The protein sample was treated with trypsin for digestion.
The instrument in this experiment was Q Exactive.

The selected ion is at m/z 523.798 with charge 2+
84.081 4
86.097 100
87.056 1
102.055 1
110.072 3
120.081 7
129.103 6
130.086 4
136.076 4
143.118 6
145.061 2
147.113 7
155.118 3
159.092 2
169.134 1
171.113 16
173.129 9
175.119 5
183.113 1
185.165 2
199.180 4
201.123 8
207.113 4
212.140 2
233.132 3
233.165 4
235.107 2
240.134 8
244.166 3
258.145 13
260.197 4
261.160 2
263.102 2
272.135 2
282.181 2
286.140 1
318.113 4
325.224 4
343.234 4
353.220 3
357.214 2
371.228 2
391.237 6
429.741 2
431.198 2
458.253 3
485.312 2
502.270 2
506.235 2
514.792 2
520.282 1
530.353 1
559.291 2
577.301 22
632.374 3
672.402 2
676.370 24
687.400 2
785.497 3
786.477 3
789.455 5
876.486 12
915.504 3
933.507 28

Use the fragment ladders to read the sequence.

Precursor record: m/z 523.798 | charge 2+ | neutral mass 1045.581 Da.

Stepping through the y ions from the C-terminus, beginning from water plus a proton (19.018):
y1 147.113: +128.095 = K
y2 260.197: +113.084 = L/I
y3 391.237: +131.040 = M
y4 520.282: +129.045 = E
y5 577.301: +57.019 = G
y6 676.370: +99.069 = V
y7 789.455: +113.085 = L/I
y8 876.486: +87.031 = S
y9 933.507: +57.021 = G
What remains between the final y ion and the whole peptide (MH+)? 113.08 = L/I

b fragments, read from the N-terminus, starting with one proton (1.007):
b2 171.113: +170.106 = a gap that could be A + V, or G + L/I
b3 258.145: +87.032 = S
b4 371.228: +113.083 = L/I

Peptide matched to the spectrum: IGSLVGEMLK, computed mass 1045.584 Da. The mass differences alone cannot distinguish L from I.

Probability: 99%
Interpreted peaks: 147.113 y1 | 260.197 y2 | 391.237 y3 | 520.282 y4 | 577.301 y5 | 676.370 y6 | 789.455 y7 | 876.486 y8 | 933.507 y9 | 171.113 b2 | 258.145 b3 | 371.228 b4 | 129.103 y1-H2O | 130.086 y1-NH3 | 502.270 y4-H2O | 559.291 y5-H2O | 429.741 y8-H2O^2 | 915.504 y9-H2O | 458.253 y9-H2O^2 | 240.134 b3-H2O | 353.220 b4-H2O | 143.118 a2 | 343.234 a4 | 514.792 p-H2O^2 | 145.061 int. GS | 173.129 int. SL-CO | 183.113 int. SL-H2O | 201.123 int. SL | 286.140 int. VGE | 318.113 int. GEM | 357.214 int. GSLV | 431.198 int. GEML | 84.081 immonium K-NH3 | 86.097 immonium L/I | 102.055 immonium E